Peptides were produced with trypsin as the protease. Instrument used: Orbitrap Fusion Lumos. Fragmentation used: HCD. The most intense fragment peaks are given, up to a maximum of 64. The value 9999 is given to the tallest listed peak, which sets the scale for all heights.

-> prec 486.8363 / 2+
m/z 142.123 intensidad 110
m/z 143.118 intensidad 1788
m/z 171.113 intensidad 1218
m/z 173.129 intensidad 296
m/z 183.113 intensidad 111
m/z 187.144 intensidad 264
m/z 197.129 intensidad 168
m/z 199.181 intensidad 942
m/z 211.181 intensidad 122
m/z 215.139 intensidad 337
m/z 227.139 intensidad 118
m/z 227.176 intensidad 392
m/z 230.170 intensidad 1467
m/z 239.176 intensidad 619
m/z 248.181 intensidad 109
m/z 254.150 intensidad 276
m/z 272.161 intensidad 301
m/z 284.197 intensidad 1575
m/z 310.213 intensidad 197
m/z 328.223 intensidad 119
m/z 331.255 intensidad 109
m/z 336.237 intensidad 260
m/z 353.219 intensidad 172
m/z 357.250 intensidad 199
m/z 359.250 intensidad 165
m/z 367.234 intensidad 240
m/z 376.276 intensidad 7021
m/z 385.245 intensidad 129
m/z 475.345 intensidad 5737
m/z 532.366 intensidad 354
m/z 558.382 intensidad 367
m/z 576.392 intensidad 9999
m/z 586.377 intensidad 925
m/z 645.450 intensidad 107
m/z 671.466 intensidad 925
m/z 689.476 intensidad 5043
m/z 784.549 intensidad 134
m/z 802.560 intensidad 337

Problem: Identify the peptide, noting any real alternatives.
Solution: GLILTVK(+229.16)
Confidence: 0.99

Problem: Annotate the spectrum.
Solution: 576.392 y3, 376.276 y1, 475.345 y2, 689.476 y4, 143.118 a2, 284.197 b3, 230.170 tag ion, 171.113 b2, 199.181 int LI-CO, 671.466 y4-H2O, 227.176 int LI, 558.382 y3-H2O, 802.560 y5, 215.139 int LT, 187.144 int LT-CO, 336.237 y4-H2O(2+), 310.213 int ILT-H2O, 197.129 int LT-H2O, 359.250 y1-NH3, 784.549 y5-H2O, 328.223 int ILT

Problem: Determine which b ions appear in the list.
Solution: b2 and b3.

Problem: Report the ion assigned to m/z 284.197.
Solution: m/z 284.197 represents b3, namely the first 3 residues (GLI), charge 1+.

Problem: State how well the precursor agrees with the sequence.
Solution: Calculation gives m/z 486.8364, hence an error of -0.2 ppm.